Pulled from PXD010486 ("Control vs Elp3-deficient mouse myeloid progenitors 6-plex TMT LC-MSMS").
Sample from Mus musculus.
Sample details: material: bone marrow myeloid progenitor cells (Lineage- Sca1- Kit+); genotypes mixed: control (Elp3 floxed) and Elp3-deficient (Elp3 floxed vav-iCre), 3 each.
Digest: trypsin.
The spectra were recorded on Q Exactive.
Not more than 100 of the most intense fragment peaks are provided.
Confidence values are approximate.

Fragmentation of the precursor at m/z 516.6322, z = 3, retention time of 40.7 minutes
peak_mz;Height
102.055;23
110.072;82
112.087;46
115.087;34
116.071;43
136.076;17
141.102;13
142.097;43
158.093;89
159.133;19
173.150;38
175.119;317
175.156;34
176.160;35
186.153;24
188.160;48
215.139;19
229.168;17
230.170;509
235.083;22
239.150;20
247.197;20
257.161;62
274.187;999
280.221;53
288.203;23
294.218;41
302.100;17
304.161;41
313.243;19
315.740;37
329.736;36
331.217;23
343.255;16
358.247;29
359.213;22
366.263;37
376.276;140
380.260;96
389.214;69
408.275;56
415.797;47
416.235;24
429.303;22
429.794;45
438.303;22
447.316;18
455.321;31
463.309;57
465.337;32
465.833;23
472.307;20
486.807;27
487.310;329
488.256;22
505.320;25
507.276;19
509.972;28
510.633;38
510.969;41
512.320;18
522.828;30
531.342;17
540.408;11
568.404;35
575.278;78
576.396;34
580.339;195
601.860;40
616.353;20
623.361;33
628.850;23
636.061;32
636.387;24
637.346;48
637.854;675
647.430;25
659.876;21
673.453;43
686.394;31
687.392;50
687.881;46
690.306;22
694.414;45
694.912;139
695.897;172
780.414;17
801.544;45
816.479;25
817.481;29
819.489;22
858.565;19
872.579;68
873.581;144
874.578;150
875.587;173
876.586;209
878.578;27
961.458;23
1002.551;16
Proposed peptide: [TMT6plex]-K[TMT6plex]ATVDADDVR, 99%
Mods: a TMT 6/10/11-plex tag on the N-terminus and a TMT 6/10/11-plex tag on K1
Elemental formula: C60[13C]8H116N16[15N]2O22
Calculated mass: 1546.8721 Da
Precursor mass error: +1.7 ppm
Explained intensity: 54%
Bond coverage: 9 of 9
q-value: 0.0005
Organism: Mus musculus
Observed mass: 1546.875 Da
Ions assigned: 112.09 R-NH3 immonium, 158.09 y1-NH3, 175.12 y1, 230.17 whole tag, 257.16 y2-NH3, 274.19 y2, 294.22 b1^2, 302.10 internal-DAD, 329.74 b2^2, 380.26 b3^2, 389.21 y3, 429.79 b4^2, 487.31 b5^2, 510.63 parent-H2O^3, 510.97 parent-H2O^3 13C, 522.83 b6^2, 575.28 y5, 580.34 b7^2, 628.85 b8-H2O^2, 637.85 b8^2, 687.39 b9^2, 690.31 y6, 961.46 y9